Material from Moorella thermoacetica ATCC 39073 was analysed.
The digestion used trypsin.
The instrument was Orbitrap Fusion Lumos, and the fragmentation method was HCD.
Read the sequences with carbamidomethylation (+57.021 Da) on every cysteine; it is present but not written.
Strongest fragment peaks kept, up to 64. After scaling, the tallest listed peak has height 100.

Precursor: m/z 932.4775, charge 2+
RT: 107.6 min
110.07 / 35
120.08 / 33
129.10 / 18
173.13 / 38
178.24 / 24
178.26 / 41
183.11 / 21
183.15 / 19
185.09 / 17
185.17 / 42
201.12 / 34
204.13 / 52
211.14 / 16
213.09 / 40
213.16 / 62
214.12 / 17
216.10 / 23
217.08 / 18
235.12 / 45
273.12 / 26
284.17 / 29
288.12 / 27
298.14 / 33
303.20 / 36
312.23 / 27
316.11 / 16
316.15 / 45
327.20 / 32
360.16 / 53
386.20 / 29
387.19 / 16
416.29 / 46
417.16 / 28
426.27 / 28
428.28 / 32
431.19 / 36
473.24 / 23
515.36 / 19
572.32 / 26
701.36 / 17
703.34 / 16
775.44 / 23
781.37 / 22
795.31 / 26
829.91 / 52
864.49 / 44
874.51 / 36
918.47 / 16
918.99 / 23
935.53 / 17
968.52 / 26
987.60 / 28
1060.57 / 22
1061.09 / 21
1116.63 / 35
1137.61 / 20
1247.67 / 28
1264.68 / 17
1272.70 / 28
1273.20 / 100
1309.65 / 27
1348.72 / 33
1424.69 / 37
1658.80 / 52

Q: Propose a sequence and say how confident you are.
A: VTDAETMEIVEMVLVGK (almost certain, 99%)

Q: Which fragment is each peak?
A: y1-H2O at 129.10 | a2 at 173.13 | b2-H2O at 183.11 | b2 at 201.12 | y2 at 204.13 | int TDA at 288.12 | b3-H2O at 298.14 | y3 at 303.20 | int VLV at 312.23 | int DAE at 316.11 | b3 at 316.15 | int VEM at 360.16 | b4 at 387.19 | y4 at 416.29 | int TDAE at 417.16 | int MEIV at 473.24 | y5 at 515.36 | y7 at 775.44 | y8 at 874.51 | y9 at 987.60 | y10 at 1116.63 | y11 at 1247.67 | y12 at 1348.72